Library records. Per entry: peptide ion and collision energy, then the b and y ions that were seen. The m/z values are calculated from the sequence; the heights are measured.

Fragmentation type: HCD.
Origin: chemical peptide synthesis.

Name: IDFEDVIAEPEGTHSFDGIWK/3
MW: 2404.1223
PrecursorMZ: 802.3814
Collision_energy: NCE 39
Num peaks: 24
147.113 46 y1
229.118 81 b2
333.192 100 y2
376.187 19 b3
446.276 3 y3
495.246 10 y8²⁺
503.298 35 y4
505.229 8 b4
574.280 10 y10²⁺
618.325 12 y5
620.256 14 b5
687.328 53 y12²⁺
719.325 3 b6
765.393 17 y6
787.368 11 y14²⁺
852.425 35 y7
989.484 24 y8
1090.532 3 y9
1147.553 17 y10
1258.584 3 b11
1276.596 9 y11
1373.648 41 y12
1502.691 2 y13
1573.728 3 y14

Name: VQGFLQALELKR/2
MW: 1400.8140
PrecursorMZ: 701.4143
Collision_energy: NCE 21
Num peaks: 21
175.119 28 y1
228.134 80 b2
285.156 22 b3
303.214 10 y2
416.298 20 y3
432.224 22 b4
485.806 4 y8²⁺
559.340 9 y9²⁺
587.851 88 y10²⁺
651.880 56 y11²⁺
658.425 22 y5
673.367 17 b6
729.462 41 y6
744.404 10 b7
857.520 61 y7
970.604 50 y8
986.531 9 b9
1099.615 7 b10
1117.673 11 y9
1174.694 100 y10
1227.710 7 b11

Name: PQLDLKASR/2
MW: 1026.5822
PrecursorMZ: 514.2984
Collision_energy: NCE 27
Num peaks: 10
226.119 75 b2
333.188 8 y3
339.203 17 b3
454.230 17 b4
461.283 17 y4
465.772 33 y8²⁺
574.367 25 y5
689.394 42 y6
802.478 100 y7
930.537 25 y8

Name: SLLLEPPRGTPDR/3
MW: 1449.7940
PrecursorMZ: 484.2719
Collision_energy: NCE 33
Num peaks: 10
175.119 19 y1
201.123 23 b2
314.207 5 b3
387.199 1 y3
399.714 1 y7²⁺
448.241 65 y8²⁺
512.762 18 y9²⁺
545.268 2 y5
569.304 58 y10²⁺
625.846 100 y11²⁺

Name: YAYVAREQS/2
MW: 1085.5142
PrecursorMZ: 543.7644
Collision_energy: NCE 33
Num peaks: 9
106.050 2 y1
235.108 38 b2
398.171 11 b3
519.252 10 y4
590.289 66 y5
689.358 63 y6
852.421 100 y7
853.420 32 b7
923.458 32 y8

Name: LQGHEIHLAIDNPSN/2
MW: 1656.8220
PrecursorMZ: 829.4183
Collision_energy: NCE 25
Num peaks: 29
133.061 3 y1
220.093 4 y2
242.150 12 b2
317.146 100 y3
431.188 23 y4
436.230 4 b4
500.272 11 b9²⁺
546.215 9 y5
556.814 7 b10²⁺
565.273 8 b5
614.328 16 b11²⁺
659.299 8 y6
671.349 62 b12²⁺
678.357 16 b6
708.847 14 y13²⁺
719.875 26 b13²⁺
730.337 9 y7
763.392 48 b14²⁺
772.876 5 y14²⁺
815.416 13 b7
843.421 8 y8
928.500 27 b8
980.480 6 y9
999.537 28 b9
1093.564 4 y10
1112.621 30 b10
1227.648 28 b11
1341.691 52 b12
1416.687 6 y13

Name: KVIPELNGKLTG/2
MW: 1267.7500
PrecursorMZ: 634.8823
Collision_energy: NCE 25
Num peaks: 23
177.087 5 y2
228.171 7 b2
290.171 5 y3
341.255 58 b3
418.266 1 y4
464.759 7 y9²⁺
475.287 2 y5
490.300 1 b9²⁺
521.301 12 y10²⁺
546.842 26 b10²⁺
567.350 2 b5
589.330 4 y6
597.366 16 b11²⁺
680.434 4 b6
702.414 4 y7
794.477 3 b7
831.457 2 y8
851.499 2 b8
928.510 100 y9
979.594 13 b9
1041.594 20 y10
1092.678 4 b10
1140.662 6 y11

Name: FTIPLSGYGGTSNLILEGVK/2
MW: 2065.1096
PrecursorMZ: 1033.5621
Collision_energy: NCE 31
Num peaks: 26
147.113 13 y1
246.181 4 y2
249.123 33 b2
303.203 29 y3
362.207 3 b3
432.245 24 y4
459.260 8 b4
545.329 42 y5
658.413 17 y6
675.867 2 y13²⁺
747.894 5 y15²⁺
771.497 8 y7
804.436 3 y16²⁺
852.962 100 y17²⁺
879.461 2 b8
885.540 7 y8
909.504 12 y18²⁺
972.572 14 y9
1073.620 11 y10
1130.642 22 y11
1187.663 71 y12
1350.726 17 y13
1407.748 36 y14
1494.780 52 y15
1607.864 9 y16
1704.917 33 y17

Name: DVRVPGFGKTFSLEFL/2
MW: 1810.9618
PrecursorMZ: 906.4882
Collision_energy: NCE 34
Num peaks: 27
132.102 15 y1
215.103 9 b2
279.170 40 y2
371.204 69 b3
408.213 4 y3
470.272 100 b4
478.769 4 b9²⁺
521.284 3 y9²⁺
529.293 19 b10²⁺
567.325 4 b5
602.827 11 b11²⁺
624.346 20 b6
646.343 9 b12²⁺
702.885 8 b13²⁺
767.407 21 b14²⁺
771.415 44 b7
799.440 2 y14²⁺
828.436 39 b8
840.941 9 b15²⁺
848.975 8 y15²⁺
956.531 38 b9
1057.579 13 b10
1204.647 11 b11
1245.651 3 y11
1291.679 6 b12
1342.704 3 y12
1404.763 2 b13